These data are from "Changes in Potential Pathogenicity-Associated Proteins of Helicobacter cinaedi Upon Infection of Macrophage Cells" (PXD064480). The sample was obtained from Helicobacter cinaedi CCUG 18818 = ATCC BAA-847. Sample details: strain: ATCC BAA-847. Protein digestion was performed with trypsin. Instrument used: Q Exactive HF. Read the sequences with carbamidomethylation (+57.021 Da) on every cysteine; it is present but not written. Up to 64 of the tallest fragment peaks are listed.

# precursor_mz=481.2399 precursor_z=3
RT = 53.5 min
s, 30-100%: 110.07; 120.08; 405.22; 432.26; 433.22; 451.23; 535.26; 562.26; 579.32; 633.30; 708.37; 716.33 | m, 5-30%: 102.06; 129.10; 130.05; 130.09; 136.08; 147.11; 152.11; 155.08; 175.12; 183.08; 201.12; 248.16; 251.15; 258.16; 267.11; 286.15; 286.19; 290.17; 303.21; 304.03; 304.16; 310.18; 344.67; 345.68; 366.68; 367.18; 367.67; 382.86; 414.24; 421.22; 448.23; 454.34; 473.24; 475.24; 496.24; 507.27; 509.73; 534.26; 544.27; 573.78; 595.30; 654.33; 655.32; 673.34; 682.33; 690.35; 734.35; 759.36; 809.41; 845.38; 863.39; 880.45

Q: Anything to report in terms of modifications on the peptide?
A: The answer is yes: cyclisation to pyroglutamate on the N-terminus.

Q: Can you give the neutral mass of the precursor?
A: 1440.698 Da, calculated as (m/z − 1.00728) × 3.

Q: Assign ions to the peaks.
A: 147.11 -> y_1 +K, 303.21 -> y_2 +R, 152.11 -> y_2++, 432.26 -> y_3 +E, 579.32 -> y_4 +F, 290.17 -> y_4++, 708.37 -> y_5 +E, 809.41 -> y_6 +T, 880.45 -> y_7 +A, 573.78 -> y_9++ +HE, 382.86 -> y_9+++, 183.08 -> b_2 +[Gln->pyro-Glu]-QA, 433.22 -> b_4 +LH, 562.26 -> b_5 +E, 633.30 -> b_6 +A, 734.35 -> b_7 +T, 367.67 -> b_7++, 863.39 -> b_8 +E, 129.10 -> y_1-H2O, 130.09 -> y_1-NH3, 286.19 -> y_2-NH3, 414.24 -> y_3-H2O, 690.35 -> y_5-H2O, 345.68 -> y_5-H2O++, 496.24 -> y_8-H2O++, 716.33 -> b_7-H2O, 845.38 -> b_8-H2O, 155.08 -> a_2, 405.22 -> a_4, 534.26 -> a_5, 475.24 -> parent-H2O+++, 251.15 -> int. LH, 258.16 -> int. ER-CO, 267.11 -> int. HE, 286.15 -> int. ER, 451.23 -> int. ALHE, 102.06 -> immonium E, 110.07 -> immonium H, 120.08 -> immonium F

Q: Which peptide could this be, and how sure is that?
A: [Gln->pyro-Glu]-QALHEATEFERK (confidence 0.99)